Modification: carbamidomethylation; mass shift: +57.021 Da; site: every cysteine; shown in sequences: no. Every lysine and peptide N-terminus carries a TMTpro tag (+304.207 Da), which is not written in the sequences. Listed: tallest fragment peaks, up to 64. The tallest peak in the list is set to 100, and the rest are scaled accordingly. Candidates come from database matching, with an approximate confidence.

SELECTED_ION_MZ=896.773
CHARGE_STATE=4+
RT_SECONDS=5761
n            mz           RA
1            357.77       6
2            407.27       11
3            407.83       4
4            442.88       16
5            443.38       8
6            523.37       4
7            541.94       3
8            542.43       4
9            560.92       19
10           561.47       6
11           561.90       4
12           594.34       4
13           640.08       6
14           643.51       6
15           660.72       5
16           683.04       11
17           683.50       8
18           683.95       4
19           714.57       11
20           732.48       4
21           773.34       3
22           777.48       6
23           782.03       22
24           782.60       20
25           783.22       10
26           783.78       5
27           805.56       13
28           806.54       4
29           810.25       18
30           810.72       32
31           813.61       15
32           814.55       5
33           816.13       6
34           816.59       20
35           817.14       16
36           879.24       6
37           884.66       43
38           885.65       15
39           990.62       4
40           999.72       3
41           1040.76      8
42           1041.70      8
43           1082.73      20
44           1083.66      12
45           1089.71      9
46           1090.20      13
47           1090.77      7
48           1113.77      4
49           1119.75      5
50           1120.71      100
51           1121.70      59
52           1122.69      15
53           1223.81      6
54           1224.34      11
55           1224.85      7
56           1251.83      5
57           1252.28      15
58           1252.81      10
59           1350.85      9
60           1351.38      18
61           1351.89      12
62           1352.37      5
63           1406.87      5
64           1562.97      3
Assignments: y4 (805.56), y7 (1120.71), y7^2 (560.92), y18^2 (1089.71), y21^2 (1251.83), y23^2 (1350.85), b4 (643.51), b5 (714.57), b6 (813.61), b7 (884.66), b7^2 (442.88), b9 (1082.73), b12 (1406.87), b23-H2O^2 (1223.81), y4 13C (806.54), b6 13C (814.55), b7 13C (885.65), b9 13C (1083.66), y7 13C (1121.70)
Suggested sequence: APAVAVAPTPVQPPIIVAPVATVPAM(ox)PQEK (90%)
Mods: oxidation on M26
Molecular formula: C153[13C]14H277N35[15N]4O44S
Monoisotopic mass: 3583.0708 Da
Bond coverage: 8 of 29
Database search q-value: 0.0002
Taxon: Homo sapiens
Neutral mass: 3583.063 Da
Stretches of unproven order: A1-V4, P8-T9, P10-Q12, P13-V23, P24-M26, P27-K30

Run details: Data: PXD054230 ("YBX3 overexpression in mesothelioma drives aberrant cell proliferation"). The sample originates from Homo sapiens. The sample: material: cultured cells; extract: OOPS interface (RNA-bound proteins); mixed conditions: mesothelioma patient-derived cell lines 7T, 8T, 13T and healthy primary control cells. The protease here was trypsin. Data were collected with CID fragmentation on Orbitrap Fusion Lumos. Expect fragment mass errors of up to 0.5 m/z.